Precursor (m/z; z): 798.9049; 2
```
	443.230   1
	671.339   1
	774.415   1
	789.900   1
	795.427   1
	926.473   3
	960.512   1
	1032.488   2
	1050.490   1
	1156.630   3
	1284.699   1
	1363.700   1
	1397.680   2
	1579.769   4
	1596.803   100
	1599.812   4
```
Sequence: AKEENVMFIETSAK
Match confidence: tentative, 60%
Could also be: something unlisted - tentative, 40%
Neutral mass: 1595.795 Da
Fragment matches: 1596.803 is precursor, 926.473 is y8, 1397.680 is y12, 795.427 is y7, 671.339 is b6, 789.900 is precursor-H2O²⁺

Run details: Source species: Phytophthora nicotianae. Recorded for this sample: material: zoospore flagella membrane fraction; time: zoospore stage; medium: V8 liquid medium, then 2% water agar for 7 days, zoospores released in water; extract: membrane-enriched (Mem-PER), SDS-PAGE gel band in-gel tryptic digest. Proteins were digested with trypsin. Tandem mass spectra were obtained on timsTOF Pro.